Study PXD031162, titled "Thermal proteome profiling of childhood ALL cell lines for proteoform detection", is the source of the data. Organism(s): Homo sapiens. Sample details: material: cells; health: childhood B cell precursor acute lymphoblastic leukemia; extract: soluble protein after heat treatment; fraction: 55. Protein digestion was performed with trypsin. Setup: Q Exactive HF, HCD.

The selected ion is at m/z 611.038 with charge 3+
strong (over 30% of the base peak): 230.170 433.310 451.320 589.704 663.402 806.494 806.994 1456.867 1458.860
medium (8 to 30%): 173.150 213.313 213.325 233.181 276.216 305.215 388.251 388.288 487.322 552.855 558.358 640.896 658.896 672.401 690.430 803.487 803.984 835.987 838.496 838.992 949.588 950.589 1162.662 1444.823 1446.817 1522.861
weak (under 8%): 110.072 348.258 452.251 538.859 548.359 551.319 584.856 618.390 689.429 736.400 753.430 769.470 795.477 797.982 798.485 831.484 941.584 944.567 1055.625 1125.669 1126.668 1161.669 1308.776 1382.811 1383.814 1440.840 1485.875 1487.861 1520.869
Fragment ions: {"y1": 451.320, "y3": 663.402, "y4²⁺": 548.359, "y6²⁺": 640.896, "y7²⁺": 690.430, "b1": 452.251, "b2": 551.319, "b4": 736.400, "b5²⁺": 584.856, "y1-H2O": 433.310, "b2-CH4SO": 487.322, "b3-CH4SO": 558.358, "b4-CH4SO": 672.401, "parent-CH4SO³⁺": 589.704, "cleaved tag": 305.215}
Call: [+304.2071]-M[+15.9949]VANK[+304.2071]PDK[+304.2071] 98%
Modifications: a TMTpro tag on the N-terminus, oxidation on M1, a TMTpro tag on K5 and a TMTpro tag on K8
Molecular formula: C62[13C]21H142N14[15N]6O22S
Theoretical neutral mass: 1830.0855 Da
Share of listed intensity explained: 29%
Cleavages seen: 5 of 7
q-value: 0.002
Protein match: Sorting nexin-2 (SNX2, O60749)
Observed mass: 1830.092 Da
Specificity: one end was not made by the enzyme